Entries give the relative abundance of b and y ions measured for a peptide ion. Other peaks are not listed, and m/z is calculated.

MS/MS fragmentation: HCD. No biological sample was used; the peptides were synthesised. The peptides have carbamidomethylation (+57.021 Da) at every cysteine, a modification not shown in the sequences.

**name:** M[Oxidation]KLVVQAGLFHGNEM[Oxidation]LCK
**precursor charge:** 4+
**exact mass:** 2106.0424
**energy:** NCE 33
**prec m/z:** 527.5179
#m/z;norm. int. (%);ion
147.113;26.0;y1+
195.114;1.0;b3++
276.138;16.0;b2+
294.183;7.0;b5++
307.143;38.0;y2+
358.212;3.0;b6++
389.222;31.0;b3+
420.228;9.0;y3+
488.290;100.0;b4+
502.718;29.0;y8++
567.263;7.0;y4+
576.252;15.0;y9++
587.359;33.0;b5+
632.794;3.0;y10++
661.305;30.0;y11++
696.824;34.0;y12++
715.417;5.0;b6+
760.853;2.0;y13++
867.370;31.0;y7+
1004.429;18.0;y8+
1151.497;3.0;y9+

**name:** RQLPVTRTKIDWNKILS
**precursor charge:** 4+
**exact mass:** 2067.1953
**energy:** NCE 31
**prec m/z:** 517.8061
#m/z;norm. int. (%);ion
106.050;32.3;y1+
219.134;32.3;y2+
248.156;5.9;b4++
285.167;11.8;b2+
398.251;23.5;b3+
398.587;5.9;b10+++
436.930;41.2;b11+++
492.284;20.6;y12+++
498.956;8.8;b12+++
536.970;5.9;b13+++
540.835;32.3;b9++
579.669;94.1;b14+++
594.372;2.9;b5+
597.378;11.8;b10++
617.363;100.0;b15+++
654.891;26.5;b11++
655.058;20.6;b16+++
747.931;5.9;b12++
760.435;5.9;y6+
804.952;17.7;b13++
869.000;5.9;b14++
875.462;2.9;y7+

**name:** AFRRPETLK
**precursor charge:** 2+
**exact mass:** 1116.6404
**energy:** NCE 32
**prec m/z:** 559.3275
#m/z;norm. int. (%);ion
147.113;100.0;y1+
219.113;8.0;b2+
260.197;16.0;y2+
361.245;24.0;y3+
372.224;8.0;y6++
375.214;20.0;b3+
379.209;76.0;b6++
429.733;36.0;b7++
450.275;12.0;y7++
486.275;76.0;b8++
490.287;4.0;y4+
523.809;8.0;y8++
531.315;28.0;b4+
587.340;36.0;y5+
743.441;12.0;y6+
757.410;8.0;b6+
971.542;8.0;b8+

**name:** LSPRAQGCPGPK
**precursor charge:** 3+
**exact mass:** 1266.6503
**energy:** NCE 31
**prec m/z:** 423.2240
#m/z;norm. int. (%);ion
147.113;1.0;y1+
201.123;8.0;b2+
244.166;7.0;y2+
301.187;2.0;y3+
398.240;12.0;y4+
485.748;2.0;y9++
534.274;100.0;y10++
577.790;41.0;y11++
615.292;2.0;y6+
814.388;2.0;y8+

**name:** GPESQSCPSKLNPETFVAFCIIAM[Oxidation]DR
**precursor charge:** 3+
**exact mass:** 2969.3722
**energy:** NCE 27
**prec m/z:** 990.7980
#m/z;norm. int. (%);ion
155.081;16.0;b2+
175.119;31.0;y1+
284.124;31.0;b3+
290.146;18.0;y2+
371.156;14.0;b4+
437.181;23.0;y3+
447.712;4.0;y7++
499.215;16.0;b5+
508.218;62.0;y4+
521.246;6.0;y8++
586.247;9.0;b6+
606.299;2.0;y10++
621.302;56.0;y5+
643.296;9.0;b12++
679.833;2.0;y11++
691.822;4.0;b13++
734.387;42.0;y6+
746.277;21.0;b7+
756.343;10.0;b14++
806.867;11.0;b15++
843.405;9.0;y14++
880.401;14.0;b16++
894.417;65.0;y7+
900.426;2.0;y15++
929.936;13.0;b17++
930.362;2.0;b9+
965.454;10.0;b18++
1021.016;2.0;y17++
1038.988;1.0;b19++
1041.486;77.0;y8+
1058.457;5.0;b10+
1112.523;100.0;y9+
1113.058;4.0;y19++
1171.541;7.0;b11+
1175.546;3.0;b21++
1193.074;2.0;y20++
1211.591;27.0;y10+
1285.584;37.0;b12+
1358.660;14.0;y11+
1459.707;12.0;y12+
1511.679;3.0;b14+
1588.750;2.0;y13+
1685.803;5.0;y14+
1759.796;2.0;b16+
1929.901;1.0;b18+

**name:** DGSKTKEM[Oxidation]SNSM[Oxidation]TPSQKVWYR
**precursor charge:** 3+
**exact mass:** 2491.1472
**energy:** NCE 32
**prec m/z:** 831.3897
#m/z;norm. int. (%);ion
173.056;6.0;b2+
175.119;26.0;y1+
260.088;6.0;b3+
338.182;18.0;y2+
388.183;8.0;b4+
483.761;12.0;y7++
489.230;18.0;b5+
524.262;48.0;y3+
532.288;86.0;y8++
547.743;6.0;b10++
582.812;6.0;y9++
617.325;10.0;b6+
623.330;40.0;y4+
664.776;4.0;b12++
699.845;6.0;y11++
746.368;8.0;b7+
751.425;32.0;y5+
879.484;10.0;y6+
966.516;20.0;y7+
1002.469;10.0;y16++
1052.993;8.0;y17++
1063.568;100.0;y8+
1164.616;20.0;y9+

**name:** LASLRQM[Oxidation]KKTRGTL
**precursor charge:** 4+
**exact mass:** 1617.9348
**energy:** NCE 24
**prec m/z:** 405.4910
#m/z;norm. int. (%);ion
185.128;3.0;b2+
478.945;45.0;y12+++
496.621;5.0;b13+++
502.624;100.0;y13+++
547.320;1.0;y5+